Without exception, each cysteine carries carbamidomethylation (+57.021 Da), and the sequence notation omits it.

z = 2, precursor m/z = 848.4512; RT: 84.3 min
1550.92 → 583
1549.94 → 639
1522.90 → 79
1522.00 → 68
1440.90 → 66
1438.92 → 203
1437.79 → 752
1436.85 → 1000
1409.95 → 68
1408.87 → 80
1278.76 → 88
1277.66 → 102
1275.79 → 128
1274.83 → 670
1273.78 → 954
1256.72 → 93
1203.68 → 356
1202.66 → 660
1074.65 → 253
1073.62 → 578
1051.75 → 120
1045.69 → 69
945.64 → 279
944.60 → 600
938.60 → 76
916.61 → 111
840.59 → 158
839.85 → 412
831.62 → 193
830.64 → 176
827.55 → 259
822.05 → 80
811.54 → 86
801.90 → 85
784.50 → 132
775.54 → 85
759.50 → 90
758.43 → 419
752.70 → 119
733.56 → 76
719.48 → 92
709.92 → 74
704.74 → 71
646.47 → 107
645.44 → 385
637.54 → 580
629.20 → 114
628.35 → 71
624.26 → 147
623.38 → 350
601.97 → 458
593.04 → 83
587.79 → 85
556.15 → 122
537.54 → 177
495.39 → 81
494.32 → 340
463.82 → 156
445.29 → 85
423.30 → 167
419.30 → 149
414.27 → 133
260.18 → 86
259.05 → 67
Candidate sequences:
1. RVYPELSVEEAYIK | 99%
Elemental formula: C78H122N18O24; Mass error: -0.1 ppm; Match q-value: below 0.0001; From protein: Aminopeptidase PepS (pepS, A0A0H3K9D2); Protein's organism: Staphylococcus aureus; Residues the ladder does not order: R1-V2, P4-E5, S7-V8
Marked peaks:
y2 260.18
y3 423.30
y4 494.32
y5 623.38
y8 938.60
y9 1051.75
y11 1277.66
y12 1440.90
b3 419.30
b5 645.44
b6 758.43
b8 944.60
b9 1073.62
b9++ 537.54
b10 1202.66
b10++ 601.97
b11 1273.78
b11++ 637.54
b12 1436.85
b13 1549.94
b13++ 775.54
y13-NH3 1522.90
b5-NH3 628.35
b7-H2O 827.55
b11-NH3 1256.72
b12-H2O++ 709.92
a8 916.61
a9 1045.69
parent-H2O++ 839.85
y4 isotope 495.39
y5 isotope 624.26
b5 isotope 646.47
b6 isotope 759.50
b8 isotope 945.64
b9 isotope 1074.65
b10 isotope 1203.68
b11 isotope 1274.83
y11 isotope 1278.76
b12 isotope 1437.79
b13 isotope 1550.92

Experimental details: Organism: Staphylococcus aureus subsp. aureus str. Newman. Proteolysis: trypsin. Fragmentation mode: CID. Fragment tolerance: 0.5 m/z.